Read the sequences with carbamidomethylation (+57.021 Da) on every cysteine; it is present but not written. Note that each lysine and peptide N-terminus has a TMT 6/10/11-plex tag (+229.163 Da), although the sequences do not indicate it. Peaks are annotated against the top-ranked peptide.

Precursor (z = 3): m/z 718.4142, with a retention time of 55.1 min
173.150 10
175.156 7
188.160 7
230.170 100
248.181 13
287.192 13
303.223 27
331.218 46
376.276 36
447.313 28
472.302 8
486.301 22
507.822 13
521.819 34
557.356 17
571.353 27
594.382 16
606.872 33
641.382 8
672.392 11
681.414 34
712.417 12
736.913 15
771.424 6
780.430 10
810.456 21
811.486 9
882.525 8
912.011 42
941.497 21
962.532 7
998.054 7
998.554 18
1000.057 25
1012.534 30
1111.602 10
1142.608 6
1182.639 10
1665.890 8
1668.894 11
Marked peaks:
  230.170 intact tag
  303.223 a1
  331.218 b1
  376.276 y1
  447.313 y2
  486.301 b5++
  521.819 b6++
  571.353 b7++
  594.382 y3
  606.872 b8++
  641.382 internal PGKE
  672.392 b9++
  681.414 y4
  712.417 prec-H2O+++
  736.913 b10++
  771.424 b11-H2O++
  780.430 b11++
  810.456 y5
  811.486 internal PGKEAV
  912.011 y13++
  941.497 y6
  1012.534 y7
  1111.602 y8
  1182.639 y9
Match: TPGKEAVAMESFAK [very strong]
Mods: only the fixed ones
Theoretical neutral mass: 2152.2171 Da
Explained intensity: 77%
Bonds covered: 10 of 13
Taxon: Cricetulus griseus

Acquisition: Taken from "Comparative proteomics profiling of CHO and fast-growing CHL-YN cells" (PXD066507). Sample from Cricetulus griseus. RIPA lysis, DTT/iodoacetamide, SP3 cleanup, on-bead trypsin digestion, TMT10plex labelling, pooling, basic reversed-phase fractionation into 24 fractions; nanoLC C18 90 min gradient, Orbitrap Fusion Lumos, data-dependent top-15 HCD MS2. Sample details: tmt channels: CHO-K1-IgG cells, CHL-YN-IgG cells, lung tissue (triplicates); fraction: 12. The digesting enzyme was trypsin. Instrument = Orbitrap Fusion Lumos; fragmentation = HCD.